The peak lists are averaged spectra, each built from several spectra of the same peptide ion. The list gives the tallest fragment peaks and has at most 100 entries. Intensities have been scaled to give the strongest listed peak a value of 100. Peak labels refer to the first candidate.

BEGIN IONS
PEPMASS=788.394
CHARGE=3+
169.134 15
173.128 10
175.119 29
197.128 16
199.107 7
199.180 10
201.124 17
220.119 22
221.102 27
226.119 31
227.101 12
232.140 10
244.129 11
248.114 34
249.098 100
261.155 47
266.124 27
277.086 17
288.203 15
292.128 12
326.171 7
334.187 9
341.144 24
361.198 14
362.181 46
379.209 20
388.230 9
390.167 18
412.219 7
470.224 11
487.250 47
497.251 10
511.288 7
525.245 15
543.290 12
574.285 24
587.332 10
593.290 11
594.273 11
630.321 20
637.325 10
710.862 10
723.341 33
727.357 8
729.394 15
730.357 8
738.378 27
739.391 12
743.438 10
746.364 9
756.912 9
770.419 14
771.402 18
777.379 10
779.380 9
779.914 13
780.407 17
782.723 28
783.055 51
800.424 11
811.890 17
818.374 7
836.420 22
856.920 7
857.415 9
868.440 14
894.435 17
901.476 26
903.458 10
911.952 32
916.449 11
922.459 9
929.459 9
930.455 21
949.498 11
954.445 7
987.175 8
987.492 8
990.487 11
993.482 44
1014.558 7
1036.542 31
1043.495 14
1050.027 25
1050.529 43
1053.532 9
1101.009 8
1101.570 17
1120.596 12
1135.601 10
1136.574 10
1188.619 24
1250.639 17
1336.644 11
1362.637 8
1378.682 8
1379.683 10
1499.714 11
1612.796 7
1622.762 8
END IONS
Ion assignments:
| m/z | ion |
|---|---|
| 175.119 | y1 |
| 388.230 | y3 |
| 723.341 | y6 |
| 836.420 | y7 |
| 949.498 | y8 |
| 1036.542 | y9 |
| 1135.601 | y10 |
| 1250.639 | y11 |
| 1378.682 | y12 |
| 738.378 | y13++ |
| 922.459 | b17-NH3++ |
| 782.723 | precursor-NH3+++ |
| 783.055 | precursor-NH3+++ 13C |
| 1379.683 | y12 13C |
Suggested sequence: ADEM(ox)GLRVPQDVSLIGYDNVR, probability 99%
PTMs: oxidation on M4; Theoretical neutral mass: 2362.1587 Da; Organism: Escherichia coli

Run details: Material from Escherichia coli was analysed. These are HCD spectra.